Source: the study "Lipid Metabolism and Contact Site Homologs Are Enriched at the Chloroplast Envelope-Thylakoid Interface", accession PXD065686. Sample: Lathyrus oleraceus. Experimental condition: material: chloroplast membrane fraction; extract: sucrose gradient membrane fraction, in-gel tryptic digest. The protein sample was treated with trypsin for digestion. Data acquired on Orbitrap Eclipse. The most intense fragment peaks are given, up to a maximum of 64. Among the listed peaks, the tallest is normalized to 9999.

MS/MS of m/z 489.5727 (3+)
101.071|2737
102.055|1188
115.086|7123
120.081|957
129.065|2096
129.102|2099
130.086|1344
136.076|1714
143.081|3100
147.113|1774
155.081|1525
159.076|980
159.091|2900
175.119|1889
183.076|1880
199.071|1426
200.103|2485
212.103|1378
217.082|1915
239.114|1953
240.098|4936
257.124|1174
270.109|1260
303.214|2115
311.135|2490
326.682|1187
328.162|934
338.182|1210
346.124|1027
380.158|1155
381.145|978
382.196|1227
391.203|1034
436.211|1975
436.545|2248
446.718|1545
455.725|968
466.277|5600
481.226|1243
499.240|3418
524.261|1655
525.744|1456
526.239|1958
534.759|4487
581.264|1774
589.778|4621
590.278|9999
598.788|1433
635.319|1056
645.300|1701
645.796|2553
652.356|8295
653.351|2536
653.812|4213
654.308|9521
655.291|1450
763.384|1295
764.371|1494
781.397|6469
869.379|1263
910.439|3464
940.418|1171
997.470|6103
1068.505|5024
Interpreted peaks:
- immonium Q, 101.071
- immonium E, 102.055
- a2, 115.086
- y1-H2O, 129.102
- y1-NH3, 130.086
- immonium Y, 136.076
- b2, 143.081
- y1, 147.113
- internal AS, 159.076
- immonium W, 159.091
- internal SE-H2O, 199.071
- internal AQ, 200.103
- internal SE, 217.082
- internal QQ, 257.124
- y2, 303.214
- y4²⁺, 326.682
- internal AQQ, 328.162
- internal SEE, 346.124
- y5-H2O²⁺, 382.196
- y5²⁺, 391.203
- y6-H2O²⁺, 446.718
- y6²⁺, 455.725
- y3, 466.277
- y7²⁺, 499.240
- y8²⁺, 534.759
- y9-H2O²⁺, 589.778
- y9-NH3²⁺, 590.278
- y9²⁺, 598.788
- y4, 652.356
- y10-H2O²⁺, 653.812
- y10-NH3²⁺, 654.308
- y5-H2O, 763.384
- y5-NH3, 764.371
- y5, 781.397
- y6, 910.439
- y7, 997.470
- y8, 1068.505
Peptide: AAQQASEEWYRK
Estimated probability: 99%
Modified residues: none
Backbone bonds with an ion: 10 of 11
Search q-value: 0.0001
Protein: Membrane-associated protein VIPP1, chloroplastic (VIPP1, Q03943)
Species: Pisum sativum